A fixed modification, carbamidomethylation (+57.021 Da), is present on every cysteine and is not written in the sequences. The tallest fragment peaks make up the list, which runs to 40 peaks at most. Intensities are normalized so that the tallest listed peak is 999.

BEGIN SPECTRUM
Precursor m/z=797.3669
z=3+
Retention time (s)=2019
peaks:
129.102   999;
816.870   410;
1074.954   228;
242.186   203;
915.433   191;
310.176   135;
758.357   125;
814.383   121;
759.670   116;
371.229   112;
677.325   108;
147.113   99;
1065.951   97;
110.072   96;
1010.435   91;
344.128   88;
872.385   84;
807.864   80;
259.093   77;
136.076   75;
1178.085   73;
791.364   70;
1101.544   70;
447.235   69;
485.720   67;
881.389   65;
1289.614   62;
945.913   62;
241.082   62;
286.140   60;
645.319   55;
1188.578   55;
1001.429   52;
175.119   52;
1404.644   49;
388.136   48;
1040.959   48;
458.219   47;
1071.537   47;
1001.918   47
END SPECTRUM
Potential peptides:
1. LKEEEEPMDTSSVTHTEHYK (99%)
Mass error: +1.9 ppm | Intensity explained: 90% | Residues the ladder does not order: P7-M8, T10-V13, T16-E17
Fragment annotation:
110.072 imm H
129.102 y1-H2O
136.076 imm Y
147.113 y1
241.082 EE-H2O internal
242.186 b2
259.093 EE internal
310.176 y2
344.128 PMD internal
371.229 b3
388.136 EEE internal
447.235 y3
458.219 y7++
677.325 y5
758.357 b6
759.670 y19+++
791.364 parent-H2O+++
807.864 y14-H2O++
814.383 y6
816.870 y14++
872.385 y15-H2O++
881.389 y15++
915.433 y7
945.913 y16++
1001.429 y17-H2O++
1001.918 y17-NH3++
1010.435 y17++
1040.959 b18++
1065.951 y18-H2O++
1074.954 y18++
1289.614 y11
1404.644 y12

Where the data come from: The sample was prepared from Homo sapiens. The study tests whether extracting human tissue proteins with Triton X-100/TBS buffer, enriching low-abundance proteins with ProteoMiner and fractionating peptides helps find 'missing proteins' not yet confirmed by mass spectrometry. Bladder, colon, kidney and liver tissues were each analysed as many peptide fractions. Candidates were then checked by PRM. Recorded for this sample: material: bladder tissue; method: LC-MS/MS, Q Exactive HF. Fragmented by HCD.